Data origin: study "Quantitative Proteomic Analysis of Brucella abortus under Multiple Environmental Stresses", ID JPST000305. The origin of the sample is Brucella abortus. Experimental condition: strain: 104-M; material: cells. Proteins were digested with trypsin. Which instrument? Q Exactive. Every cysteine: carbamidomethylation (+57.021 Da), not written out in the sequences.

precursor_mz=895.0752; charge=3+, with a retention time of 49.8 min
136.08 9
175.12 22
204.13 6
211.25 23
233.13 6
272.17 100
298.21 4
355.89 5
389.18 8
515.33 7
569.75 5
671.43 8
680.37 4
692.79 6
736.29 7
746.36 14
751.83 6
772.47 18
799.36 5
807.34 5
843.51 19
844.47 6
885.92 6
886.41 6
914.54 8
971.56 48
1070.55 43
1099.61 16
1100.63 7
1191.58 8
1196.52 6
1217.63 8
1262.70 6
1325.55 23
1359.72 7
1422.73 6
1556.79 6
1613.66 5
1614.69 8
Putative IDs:
1) SDHQDLAHSFMDTQPEGTVISDPR (uncertain)
Peaks accounted for:
y1 175.12
y2 272.17
y10 1070.55
b10++ 569.75
b12++ 692.79
b14 1613.66
b14++ 807.34
Looks chimeric with: MESHNHPSYIEPYQGAATGVGGILR/3 at m/z 895.44, with y5 515.33, b6 736.29, y8 772.47, y9 843.51, y10 914.54, y11 971.56, b10 1196.52, y13 1262.70